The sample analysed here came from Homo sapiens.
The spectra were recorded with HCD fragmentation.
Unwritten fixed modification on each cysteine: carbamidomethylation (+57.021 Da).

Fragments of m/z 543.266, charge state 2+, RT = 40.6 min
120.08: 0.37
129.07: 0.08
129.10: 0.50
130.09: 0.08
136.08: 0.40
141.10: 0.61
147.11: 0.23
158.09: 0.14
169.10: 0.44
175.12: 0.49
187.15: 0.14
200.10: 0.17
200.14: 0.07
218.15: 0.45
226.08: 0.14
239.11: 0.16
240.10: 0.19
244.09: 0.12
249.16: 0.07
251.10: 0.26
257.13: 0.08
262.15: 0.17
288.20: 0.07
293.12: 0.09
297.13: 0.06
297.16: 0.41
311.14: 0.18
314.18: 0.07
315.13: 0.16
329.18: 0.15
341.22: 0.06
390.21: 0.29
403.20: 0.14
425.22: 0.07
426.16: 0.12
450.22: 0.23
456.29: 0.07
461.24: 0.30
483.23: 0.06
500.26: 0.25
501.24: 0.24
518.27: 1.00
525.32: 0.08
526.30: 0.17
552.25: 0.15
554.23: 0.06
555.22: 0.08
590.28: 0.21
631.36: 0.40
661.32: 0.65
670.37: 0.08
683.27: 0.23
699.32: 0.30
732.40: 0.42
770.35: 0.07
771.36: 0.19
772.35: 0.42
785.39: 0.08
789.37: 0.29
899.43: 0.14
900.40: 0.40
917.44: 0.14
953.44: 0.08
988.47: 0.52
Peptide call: PAQQAENEAK (0.99)
PTMs: none | Elemental formula: C44H72N14O18 | Intensity explained: 49% | Protein match: NSFL1 cofactor p47 (NSFL1C, Q9UNZ2) | Organism: Homo sapiens | Residues whose order the peaks leave open: N7-E8
Ions assigned:
129.10  y1-H2O
130.09  y1-NH3
141.10  a2
147.11  y1
169.10  b2
200.10  internal AQ
200.14  y2-H2O
218.15  y2
226.08  internal EN-H2O
244.09  internal EN
257.13  internal QQ
297.16  b3
315.13  internal AEN
329.18  y3-H2O
425.22  b4
450.22  y8-H2O^2
461.24  y4
590.28  y5
661.32  y6
771.36  y7-H2O
772.35  y7-NH3
789.37  y7
899.43  y8-H2O
900.40  y8-NH3
917.44  y8
988.47  y9